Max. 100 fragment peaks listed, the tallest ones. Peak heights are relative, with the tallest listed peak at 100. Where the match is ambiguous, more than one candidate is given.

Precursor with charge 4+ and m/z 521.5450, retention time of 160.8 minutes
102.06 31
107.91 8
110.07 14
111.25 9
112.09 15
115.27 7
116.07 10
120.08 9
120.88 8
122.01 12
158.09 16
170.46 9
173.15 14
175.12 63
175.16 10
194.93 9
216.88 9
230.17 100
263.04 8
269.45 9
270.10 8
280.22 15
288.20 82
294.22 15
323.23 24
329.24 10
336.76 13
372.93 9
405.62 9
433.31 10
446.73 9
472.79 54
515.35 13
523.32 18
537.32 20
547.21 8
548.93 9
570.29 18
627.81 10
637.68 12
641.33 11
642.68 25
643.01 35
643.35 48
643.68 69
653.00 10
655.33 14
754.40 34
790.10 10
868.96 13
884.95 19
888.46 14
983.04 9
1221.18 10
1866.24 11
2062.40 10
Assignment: (tmt)-K(tmt)LEDEC(mmts)SELK(tmt)R (0.99)
Modifications: a TMT 6/10/11-plex tag on the N-terminus, a TMT 6/10/11-plex tag on K1, methylthio (MMTS) blocking on C6 and a TMT 6/10/11-plex tag on K10
Precursor error: +4.2 ppm
Observed mass: 2082.151 Da
Ion assignments: 102.06 (Imm-E), 112.09 (Imm-R-NH3), 158.09 (y1-NH3), 175.12 (y1), 230.17 (tag ion), 294.22 (b1^2), 323.23 (y3^2), 472.79 (b4^2), 515.35 (y2-NH3), 537.32 (b5^2), 570.29 (y7^2), 627.81 (y8^2), 655.33 (b7^2)

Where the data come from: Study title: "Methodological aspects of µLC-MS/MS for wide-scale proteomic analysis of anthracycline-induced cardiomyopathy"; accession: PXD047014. Source species: Oryctolagus cuniculus. Recorded for this sample: strain: New Zealand White; material: left ventricular myocardium; tmt channels: daunorubicin-treated and saline control, 3 animals each. Digestion was done with trypsin. Run on Q Exactive, fragmented with HCD.